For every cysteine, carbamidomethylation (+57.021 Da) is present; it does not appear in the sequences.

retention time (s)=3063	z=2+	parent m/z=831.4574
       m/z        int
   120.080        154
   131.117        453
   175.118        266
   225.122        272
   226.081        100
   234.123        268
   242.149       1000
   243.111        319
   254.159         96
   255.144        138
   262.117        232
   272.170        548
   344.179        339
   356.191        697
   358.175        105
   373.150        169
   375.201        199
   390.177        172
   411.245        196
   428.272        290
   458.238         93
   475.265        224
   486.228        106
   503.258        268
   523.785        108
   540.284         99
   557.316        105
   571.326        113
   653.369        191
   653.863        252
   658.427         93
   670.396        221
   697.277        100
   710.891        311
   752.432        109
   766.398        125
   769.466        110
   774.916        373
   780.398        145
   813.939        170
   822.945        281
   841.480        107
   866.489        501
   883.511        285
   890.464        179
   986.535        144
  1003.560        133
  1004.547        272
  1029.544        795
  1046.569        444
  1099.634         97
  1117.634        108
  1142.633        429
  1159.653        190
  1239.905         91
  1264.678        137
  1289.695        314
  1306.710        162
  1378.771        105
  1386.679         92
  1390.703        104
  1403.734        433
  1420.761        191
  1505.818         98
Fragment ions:
mz,ion
175.12,y1 +R
272.17,y2 +P
428.27,y3 +R
557.32,y4 +E
670.40,y5 +L
769.47,y6 +V
883.51,y7 +N
1046.57,y8 +Y
523.79,y8^2
1159.65,y9 +L
1306.71,y10 +F
653.86,y10^2
1420.76,y11 +N
710.89,y11^2
774.92,y12^2 +Q
242.15,b2 +LQ
356.19,b3 +N
503.26,b4 +F
254.16,y2-H2O
255.14,y2-NH3
411.25,y3-NH3
540.28,y4-NH3
653.37,y5-NH3
752.43,y6-NH3
866.49,y7-NH3
1029.54,y8-NH3
1142.63,y9-NH3
571.33,y9-H2O^2
1289.70,y10-NH3
1403.73,y11-NH3
766.40,y12-NH3^2
225.12,b2-NH3
486.23,b4-NH3
475.27,a4
822.95,precursor-NH3^2
234.12,internal NF-CO
262.12,internal NF
375.20,internal NFL
390.18,internal QNF
120.08,imm. F
Putative peptide: LQNFLYNVLERPR, probability 99%
Modifications: none; Theoretical neutral mass: 1660.9049 Da; Observed mass: 1660.900 Da; Residues whose order the peaks leave open: none

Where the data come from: Conditions of this sample: run type: standard. The experiment used HCD for fragmentation. Origin: chemical peptide synthesis.